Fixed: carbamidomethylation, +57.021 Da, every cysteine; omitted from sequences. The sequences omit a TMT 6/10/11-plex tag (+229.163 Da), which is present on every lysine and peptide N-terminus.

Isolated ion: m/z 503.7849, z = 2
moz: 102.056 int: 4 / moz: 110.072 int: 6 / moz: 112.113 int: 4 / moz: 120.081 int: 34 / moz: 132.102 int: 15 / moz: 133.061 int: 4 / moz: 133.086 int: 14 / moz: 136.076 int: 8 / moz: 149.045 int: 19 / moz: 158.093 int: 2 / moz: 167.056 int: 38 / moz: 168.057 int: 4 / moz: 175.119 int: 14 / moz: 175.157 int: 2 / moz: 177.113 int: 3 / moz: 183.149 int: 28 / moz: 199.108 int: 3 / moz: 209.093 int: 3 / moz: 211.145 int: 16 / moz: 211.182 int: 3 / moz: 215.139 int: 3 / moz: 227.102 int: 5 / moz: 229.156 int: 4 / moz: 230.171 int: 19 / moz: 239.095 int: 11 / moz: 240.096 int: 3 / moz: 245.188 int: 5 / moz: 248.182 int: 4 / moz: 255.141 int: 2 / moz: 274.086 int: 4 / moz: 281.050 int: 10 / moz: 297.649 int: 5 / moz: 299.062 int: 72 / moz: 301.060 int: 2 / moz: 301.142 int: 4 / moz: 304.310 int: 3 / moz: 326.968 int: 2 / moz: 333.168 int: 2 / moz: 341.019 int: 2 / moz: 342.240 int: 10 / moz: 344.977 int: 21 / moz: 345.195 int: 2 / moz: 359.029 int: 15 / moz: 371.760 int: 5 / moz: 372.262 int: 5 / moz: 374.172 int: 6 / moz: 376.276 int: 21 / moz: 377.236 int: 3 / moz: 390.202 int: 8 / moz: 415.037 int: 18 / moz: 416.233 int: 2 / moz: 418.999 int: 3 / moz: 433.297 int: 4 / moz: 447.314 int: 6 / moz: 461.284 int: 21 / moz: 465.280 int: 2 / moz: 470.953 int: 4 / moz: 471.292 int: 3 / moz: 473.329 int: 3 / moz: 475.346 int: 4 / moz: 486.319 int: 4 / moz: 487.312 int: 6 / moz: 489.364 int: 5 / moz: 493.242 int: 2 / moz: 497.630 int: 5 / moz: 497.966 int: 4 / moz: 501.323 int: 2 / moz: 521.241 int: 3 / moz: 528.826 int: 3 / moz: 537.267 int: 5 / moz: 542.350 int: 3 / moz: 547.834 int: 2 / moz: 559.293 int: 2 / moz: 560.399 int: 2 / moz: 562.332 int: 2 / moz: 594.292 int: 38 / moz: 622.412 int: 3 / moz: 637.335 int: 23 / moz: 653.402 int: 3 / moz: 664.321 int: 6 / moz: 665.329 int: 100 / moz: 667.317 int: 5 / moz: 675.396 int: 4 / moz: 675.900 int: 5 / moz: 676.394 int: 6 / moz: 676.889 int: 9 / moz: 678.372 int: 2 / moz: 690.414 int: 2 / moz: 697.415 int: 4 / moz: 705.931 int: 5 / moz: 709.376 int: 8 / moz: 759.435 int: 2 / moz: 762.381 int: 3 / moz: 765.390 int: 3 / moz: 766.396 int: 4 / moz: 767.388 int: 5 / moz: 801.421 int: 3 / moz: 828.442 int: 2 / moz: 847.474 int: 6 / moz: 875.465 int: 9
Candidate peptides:
1. CFGAPLI (secure, 99%)
Backbone bonds with an ion: 6 of 6
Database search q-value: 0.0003
Neutral mass: 1005.555 Da
Fragment matches: 665.329 -> b4, 594.292 -> b3, 120.081 -> immonium F, 637.335 -> a4, 230.171 -> tag ion, 132.102 -> y1, 342.240 -> y3, 875.465 -> b6, 390.202 -> b1, 847.474 -> a6, 537.267 -> b2, 245.188 -> y2, 762.381 -> b5

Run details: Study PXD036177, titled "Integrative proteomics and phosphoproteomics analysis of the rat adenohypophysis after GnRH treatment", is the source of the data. The sample under study is from Rattus norvegicus. Recorded for this sample: material: adenohypophysis; multiplexed conditions: negative control and GnRH (gonadorelin) treated. Protease used: trypsin. Acquired on Q Exactive HF with HCD.